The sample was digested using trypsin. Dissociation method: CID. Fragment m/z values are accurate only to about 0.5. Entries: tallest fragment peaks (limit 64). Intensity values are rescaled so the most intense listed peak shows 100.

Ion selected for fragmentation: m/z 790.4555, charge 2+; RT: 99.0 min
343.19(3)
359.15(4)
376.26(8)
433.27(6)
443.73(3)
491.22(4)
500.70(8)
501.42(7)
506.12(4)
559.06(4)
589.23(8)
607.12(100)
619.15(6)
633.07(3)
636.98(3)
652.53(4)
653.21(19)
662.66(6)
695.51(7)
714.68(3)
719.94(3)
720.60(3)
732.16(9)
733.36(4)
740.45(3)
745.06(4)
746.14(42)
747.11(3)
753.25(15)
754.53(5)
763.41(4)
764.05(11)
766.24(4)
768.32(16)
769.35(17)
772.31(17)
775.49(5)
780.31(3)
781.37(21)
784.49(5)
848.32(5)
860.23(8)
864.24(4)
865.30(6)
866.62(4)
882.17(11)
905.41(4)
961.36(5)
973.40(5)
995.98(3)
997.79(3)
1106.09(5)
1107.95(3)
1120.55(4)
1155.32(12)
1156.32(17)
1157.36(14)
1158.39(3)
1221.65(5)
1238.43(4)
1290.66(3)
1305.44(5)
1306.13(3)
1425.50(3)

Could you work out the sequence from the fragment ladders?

In neutral form, the 2+ precursor at m/z 790.4555 has a mass of 1578.896 Da.

y ladder, starting at 19.018 for water plus a proton, read from the C-terminus:
y ion 607.12: +588.10 = a gap that this step does not resolve
y ion 848.32: +241.20 = a gap that could be L/I + Q
y ion 961.36: +113.04 = L/I
y ion 1221.65: +260.29 = a gap that could be E + M, or F + L/I, or L/I + M(+15.99), or P + Y
The gap from the last y ion to the whole peptide (MH+) is 358.25, which corresponds to E with the terminal +229.16

b fragments, read from the N-terminus, starting with one proton (1.007):
b1 359.15: +358.14 = E with the terminal +229.16
b2 506.12: +146.97 = F
b3 619.15: +113.03 = L/I
b4 732.16: +113.01 = L/I
b5 860.23: +128.07 = Q
b6 973.40: +113.17 = L/I
b7 1120.55: +147.15 = F
From: last b ion; to: whole peptide (MH+ - H2O); difference: 441.34 = a gap that this step does not resolve

What the steps support is [TMT6plex]-EFLLQLF(441.34 Da); they leave the rest open. Leu and Ile weigh the same, so both are written L.

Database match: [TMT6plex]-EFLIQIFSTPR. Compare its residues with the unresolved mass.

441.34: STPR, 441.234 by calculation
The peptide's calculated mass is 1578.897 Da.

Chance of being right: 0.99
Annotation:
| m/z | ion |
|---|---|
| 359.15 | b1 |
| 506.12 | b2 |
| 589.23 | y5-H2O |
| 607.12 | y5 |
| 619.15 | b3 |
| 732.16 | b4 |
| 781.37 | p-H2O(2+) |
| 848.32 | y7 |
| 860.23 | b5 |
| 961.36 | y8 |
| 973.40 | b6 |
| 1120.55 | b7 |
| 1221.65 | y10 |
| 1290.66 | b9-H2O |